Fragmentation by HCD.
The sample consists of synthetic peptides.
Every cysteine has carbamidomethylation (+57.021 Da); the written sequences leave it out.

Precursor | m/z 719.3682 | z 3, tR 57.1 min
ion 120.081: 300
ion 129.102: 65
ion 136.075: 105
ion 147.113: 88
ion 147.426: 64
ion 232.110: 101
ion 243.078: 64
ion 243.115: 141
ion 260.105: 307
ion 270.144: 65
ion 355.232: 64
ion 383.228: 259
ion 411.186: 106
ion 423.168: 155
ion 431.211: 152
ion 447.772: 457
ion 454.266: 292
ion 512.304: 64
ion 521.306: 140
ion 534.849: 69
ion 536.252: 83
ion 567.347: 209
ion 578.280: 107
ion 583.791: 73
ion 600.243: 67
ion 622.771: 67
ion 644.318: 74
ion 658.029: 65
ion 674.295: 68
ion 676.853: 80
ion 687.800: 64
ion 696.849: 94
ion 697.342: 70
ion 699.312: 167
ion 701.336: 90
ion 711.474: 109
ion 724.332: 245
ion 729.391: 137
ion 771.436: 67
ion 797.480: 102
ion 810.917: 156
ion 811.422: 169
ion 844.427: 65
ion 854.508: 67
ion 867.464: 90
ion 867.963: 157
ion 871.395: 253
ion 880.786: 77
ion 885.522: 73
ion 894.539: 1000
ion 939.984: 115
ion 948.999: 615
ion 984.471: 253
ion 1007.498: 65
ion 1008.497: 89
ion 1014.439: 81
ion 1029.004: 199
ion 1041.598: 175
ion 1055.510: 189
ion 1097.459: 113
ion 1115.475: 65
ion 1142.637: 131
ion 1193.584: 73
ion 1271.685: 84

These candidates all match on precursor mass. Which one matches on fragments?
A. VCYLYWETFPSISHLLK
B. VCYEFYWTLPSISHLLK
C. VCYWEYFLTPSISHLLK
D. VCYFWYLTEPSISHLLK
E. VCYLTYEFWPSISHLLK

Answer: A

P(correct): 99%
Fragment matches: 120.081 [Imm-F] | 129.102 [y1-18] | 136.075 [Imm-Y] | 147.113 [y1] | 232.110 [a2] | 260.105 [b2] | 423.168 [b3] | 447.772 [y8^2+] | 512.304 [y9-18^2+] | 521.306 [y9^2+] | 536.252 [b4] | 600.243 [CYLY internal] | 699.312 [b5] | 729.391 [y12^2+] | 797.480 [y7] | 810.917 [y13^2+] | 811.422 [y13^2+ 13C] | 867.464 [y14^2+] | 867.963 [y14^2+ 13C] | 894.539 [y8] | 939.984 [y15-18^2+] | 948.999 [y15^2+] | 1014.439 [b7] | 1029.004 [y16^2+] | 1041.598 [y9] | 1097.459 [b8-18] | 1115.475 [b8] | 1142.637 [y10] | 1271.685 [y11]